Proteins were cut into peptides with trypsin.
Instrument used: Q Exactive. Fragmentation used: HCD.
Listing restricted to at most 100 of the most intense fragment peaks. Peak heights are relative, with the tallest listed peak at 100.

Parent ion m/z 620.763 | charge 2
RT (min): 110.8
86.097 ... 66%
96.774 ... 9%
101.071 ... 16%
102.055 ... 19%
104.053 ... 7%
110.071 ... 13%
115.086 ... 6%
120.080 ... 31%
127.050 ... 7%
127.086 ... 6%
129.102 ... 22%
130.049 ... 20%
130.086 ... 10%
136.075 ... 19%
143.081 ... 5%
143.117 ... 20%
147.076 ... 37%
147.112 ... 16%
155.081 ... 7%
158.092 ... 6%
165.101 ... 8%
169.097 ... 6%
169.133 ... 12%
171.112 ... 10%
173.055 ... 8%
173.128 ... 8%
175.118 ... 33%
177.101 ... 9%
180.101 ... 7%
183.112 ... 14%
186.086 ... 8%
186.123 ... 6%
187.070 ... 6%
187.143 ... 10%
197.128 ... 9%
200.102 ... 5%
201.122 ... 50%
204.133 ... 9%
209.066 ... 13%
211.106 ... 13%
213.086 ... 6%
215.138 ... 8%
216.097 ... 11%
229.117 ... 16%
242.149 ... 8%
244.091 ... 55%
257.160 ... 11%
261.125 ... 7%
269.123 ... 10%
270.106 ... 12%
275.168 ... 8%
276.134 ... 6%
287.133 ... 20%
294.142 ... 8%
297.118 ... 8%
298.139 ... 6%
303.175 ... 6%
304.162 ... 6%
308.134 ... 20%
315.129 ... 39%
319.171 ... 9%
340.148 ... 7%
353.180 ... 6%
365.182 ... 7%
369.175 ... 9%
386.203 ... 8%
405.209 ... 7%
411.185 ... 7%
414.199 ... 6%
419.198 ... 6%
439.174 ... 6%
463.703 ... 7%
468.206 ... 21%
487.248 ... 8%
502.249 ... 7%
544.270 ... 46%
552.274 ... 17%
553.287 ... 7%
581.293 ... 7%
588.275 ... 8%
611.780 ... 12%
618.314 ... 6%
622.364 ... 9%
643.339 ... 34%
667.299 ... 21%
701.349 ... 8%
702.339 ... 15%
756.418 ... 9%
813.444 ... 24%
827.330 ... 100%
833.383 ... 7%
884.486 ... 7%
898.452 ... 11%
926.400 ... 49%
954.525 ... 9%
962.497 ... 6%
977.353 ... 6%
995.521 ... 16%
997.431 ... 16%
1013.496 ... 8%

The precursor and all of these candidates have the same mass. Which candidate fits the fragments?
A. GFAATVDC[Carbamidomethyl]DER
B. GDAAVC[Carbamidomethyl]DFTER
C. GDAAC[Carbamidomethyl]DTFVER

B, sequence GDAAVC[Carbamidomethyl]DFTER.

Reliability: near certain
Identified fragments: 102.055 -> immonium E, 120.080 -> immonium F, 158.092 -> y1-NH3, 173.055 -> b2, 175.118 -> y1, 216.097 -> a3, 242.149 -> internal-AAV, 244.091 -> b3, 287.133 -> y2-NH3, 297.118 -> b4-H2O, 304.162 -> y2, 315.129 -> b4, 386.203 -> a5, 405.209 -> y3, 414.199 -> b5, 463.703 -> y7++, 552.274 -> y4, 667.299 -> y5, 827.330 -> y6, 926.400 -> y7, 997.431 -> y8